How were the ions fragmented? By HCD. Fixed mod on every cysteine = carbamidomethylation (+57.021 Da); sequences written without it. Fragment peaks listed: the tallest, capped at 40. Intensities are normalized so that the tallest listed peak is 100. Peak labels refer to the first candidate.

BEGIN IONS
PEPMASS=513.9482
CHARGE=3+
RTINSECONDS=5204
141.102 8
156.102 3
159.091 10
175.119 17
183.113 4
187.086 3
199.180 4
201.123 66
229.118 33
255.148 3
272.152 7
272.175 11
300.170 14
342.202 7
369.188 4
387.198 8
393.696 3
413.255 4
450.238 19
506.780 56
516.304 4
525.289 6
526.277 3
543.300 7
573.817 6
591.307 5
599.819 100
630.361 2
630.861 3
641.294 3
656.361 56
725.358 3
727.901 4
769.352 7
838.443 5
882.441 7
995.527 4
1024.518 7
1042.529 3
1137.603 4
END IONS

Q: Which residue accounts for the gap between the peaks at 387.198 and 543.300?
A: Here the gap is 156.102, a match for arginine (R) with its residue mass of 156.101.

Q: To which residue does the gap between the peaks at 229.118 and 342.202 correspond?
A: The gap amounts to 113.084; the matching residue is leucine or isoleucine (L/I) at residue mass 113.084.

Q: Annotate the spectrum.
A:
  599.819 y9++
  201.123 a2+
  506.780 y8++
  656.361 y10++
  229.118 b2+
  450.238 y7++
  175.119 y1+
  300.170 int LW
  272.175 int LW-CO
  159.091 imm W
  387.198 y3+
  543.300 y4+
  882.441 y7-NH3+
  342.202 b3+
  272.152 y4++
  769.352 y6-NH3+
  525.289 y4-H2O+
  591.307 y9-NH3++
  995.527 y8-NH3+
  369.188 y3-H2O+
  413.255 int LLW
  393.696 y6++
  526.277 y4-NH3+
  641.294 y5-NH3+

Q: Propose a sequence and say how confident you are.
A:
#1 DLLWLIQDRPDR [99%]

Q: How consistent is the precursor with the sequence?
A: Theoretical m/z 513.9475; mass error +1.5 ppm.